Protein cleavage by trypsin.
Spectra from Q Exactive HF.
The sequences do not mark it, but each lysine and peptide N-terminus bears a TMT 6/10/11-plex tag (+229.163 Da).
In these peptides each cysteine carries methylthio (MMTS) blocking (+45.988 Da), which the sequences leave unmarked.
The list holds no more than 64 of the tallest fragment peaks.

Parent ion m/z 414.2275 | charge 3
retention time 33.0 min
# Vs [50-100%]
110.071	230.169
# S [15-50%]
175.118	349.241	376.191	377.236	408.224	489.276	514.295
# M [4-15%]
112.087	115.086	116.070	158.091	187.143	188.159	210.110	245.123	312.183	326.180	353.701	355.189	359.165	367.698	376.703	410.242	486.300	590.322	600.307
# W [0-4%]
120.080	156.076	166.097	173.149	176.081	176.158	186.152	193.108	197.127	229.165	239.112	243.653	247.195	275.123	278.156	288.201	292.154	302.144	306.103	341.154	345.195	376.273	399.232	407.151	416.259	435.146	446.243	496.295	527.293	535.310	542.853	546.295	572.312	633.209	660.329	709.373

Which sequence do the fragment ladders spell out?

The precursor is at m/z 414.2275, its charge is 3+, and its neutral mass is 1239.661 Da.

From the C-terminus, the y series, with water plus one proton (19.018) as its origin:
y1 175.118: +156.100 = R
y 376.191: +201.073 = tentatively N + S, order unknown
y 489.276: +113.085 = L/I
y 590.322: +101.046 = T
MH+ minus the last y ion: 650.35 = residues not identified by this step

b series, N-terminal end first, starting from the mass of a proton (1.007):
b1 377.236: +376.229 = F with the terminal +229.16
b2 514.295: +137.059 = H

Between the cleavages of b 514.295 and y 590.322, by the precursor mass: 137.06 = H

What the steps support is FHHTL[201.073]R; they leave the rest open. Each L may be isoleucine.

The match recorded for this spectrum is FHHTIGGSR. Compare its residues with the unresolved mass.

GGS accounts for the 201.073 gap (calc. 201.075).
Total: 1239.668 Da calculated, 1239.661 Da from the precursor.

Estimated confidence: confident
Assigned peaks: 110.071 is immonium H; 112.087 is immonium R-NH3; 120.080 is immonium F; 158.091 is y1-NH3; 175.118 is y1; 230.169 is cleaved tag; 239.112 is internal HT; 245.123 is y2-NH3; 275.123 is internal HH; 302.144 is y3-NH3; 326.180 is b3^2+; 349.241 is a1; 355.189 is y7-H2O^2+; 359.165 is y4-NH3; 367.698 is b4-H2O^2+; 376.191 is y4; 376.703 is b4^2+; 377.236 is b1; 408.224 is parent-H2O^3+; 486.300 is a2; 489.276 is y5; 514.295 is b2; 572.312 is y6-H2O; 590.322 is y6; 709.373 is y7-H2O